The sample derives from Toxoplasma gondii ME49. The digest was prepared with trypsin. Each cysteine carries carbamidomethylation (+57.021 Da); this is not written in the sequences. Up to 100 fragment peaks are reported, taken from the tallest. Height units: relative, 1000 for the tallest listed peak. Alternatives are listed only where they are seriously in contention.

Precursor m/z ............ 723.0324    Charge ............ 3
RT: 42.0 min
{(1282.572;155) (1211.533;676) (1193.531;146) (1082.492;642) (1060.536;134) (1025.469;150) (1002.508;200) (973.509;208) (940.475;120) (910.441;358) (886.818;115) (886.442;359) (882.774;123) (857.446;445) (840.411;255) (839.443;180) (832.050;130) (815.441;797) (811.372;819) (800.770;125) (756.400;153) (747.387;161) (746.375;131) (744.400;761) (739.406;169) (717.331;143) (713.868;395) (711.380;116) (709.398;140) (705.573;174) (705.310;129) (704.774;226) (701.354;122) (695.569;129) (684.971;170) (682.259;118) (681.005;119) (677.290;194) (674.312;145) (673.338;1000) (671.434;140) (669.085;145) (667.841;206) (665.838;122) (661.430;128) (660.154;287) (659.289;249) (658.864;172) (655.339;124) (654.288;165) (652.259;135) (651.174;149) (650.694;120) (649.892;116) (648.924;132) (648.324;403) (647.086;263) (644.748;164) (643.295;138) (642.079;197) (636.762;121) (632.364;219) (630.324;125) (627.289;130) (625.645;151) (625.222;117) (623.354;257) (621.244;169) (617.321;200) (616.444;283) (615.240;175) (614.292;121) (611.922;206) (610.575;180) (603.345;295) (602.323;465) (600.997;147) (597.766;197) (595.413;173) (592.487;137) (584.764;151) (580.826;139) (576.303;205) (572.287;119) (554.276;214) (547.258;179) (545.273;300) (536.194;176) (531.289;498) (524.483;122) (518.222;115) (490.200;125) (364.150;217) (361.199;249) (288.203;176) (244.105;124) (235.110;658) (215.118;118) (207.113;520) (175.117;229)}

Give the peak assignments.
175.117 -> y1 +R, 531.289 -> y4 +VQE, 602.323 -> y5 +A, 744.400 -> y7 +AA, 815.441 -> y8 +A, 973.509 -> y10 +SA, 1060.536 -> y11 +S, 572.287 -> b5, 756.400 -> b7 +AL, 857.446 -> b8 +T, 554.276 -> b10(2+) +YS, 655.339 -> y6-H2O, 840.411 -> y17-NH3(2+), 839.443 -> b8-H2O, 1002.508 -> b9-H2O, 545.273 -> b10-H2O(2+)

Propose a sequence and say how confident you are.
FVHSTALTYSSSAAAAAVQER
Posterior probability: 99%
Apparently also in the isolation window: YAEGDVYTGEWR/2 at m/z 723.32, with 361.199 -> y2, 364.150 -> b3, 536.194 -> b5, 547.258 -> y4, 811.372 -> y6, 910.441 -> y7, 1025.469 -> y8, 1082.492 -> y9, 1211.533 -> y10, 1282.572 -> y11